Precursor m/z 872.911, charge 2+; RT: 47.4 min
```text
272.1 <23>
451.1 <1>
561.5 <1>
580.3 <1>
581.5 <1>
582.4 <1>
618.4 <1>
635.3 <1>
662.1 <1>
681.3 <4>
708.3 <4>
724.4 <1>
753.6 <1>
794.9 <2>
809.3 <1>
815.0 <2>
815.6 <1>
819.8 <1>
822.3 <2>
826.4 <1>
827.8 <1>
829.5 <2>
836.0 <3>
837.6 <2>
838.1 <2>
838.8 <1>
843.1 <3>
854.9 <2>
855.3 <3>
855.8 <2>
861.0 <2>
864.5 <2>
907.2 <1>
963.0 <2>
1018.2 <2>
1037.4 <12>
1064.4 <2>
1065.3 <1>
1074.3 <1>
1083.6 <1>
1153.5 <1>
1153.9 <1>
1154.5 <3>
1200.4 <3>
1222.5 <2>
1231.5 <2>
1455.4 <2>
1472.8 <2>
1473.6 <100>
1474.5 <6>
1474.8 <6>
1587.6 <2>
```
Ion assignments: y2 (272.1) | b3 (681.3) | y6 (708.3) | b6 (1037.4) | y9 (1064.4) | y9 iso1 (1065.3) | b7 (1200.4) | b10 (1473.6) | b10 iso1 (1474.5)
Rank 1: (tmtpro)-C(cam)TDQIDYTGDPR (high)
PTMs: a TMTpro tag on the N-terminus and carbamidomethylation on C1; Molecular formula: C66[13C]7H114N18[15N]2O27S; Calculated monoisotopic mass: 1743.8059 Da; Cleavages seen: 4 of 11; Order not fixed by the main ion series: C1-D3, Q4-D6, T8-D10, P11-R12

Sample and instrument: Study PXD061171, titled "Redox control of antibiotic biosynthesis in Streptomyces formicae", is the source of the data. Sample source (organism): Streptomyces formicae. Recorded for this sample: material: whole-cell biomass; medium: SFM agar; time: 5 days growth. Enzymatic digestion was performed using trypsin. Instrument: Orbitrap Eclipse; fragmentation: CID. MS2 resolution: low (0.5 m/z tolerance).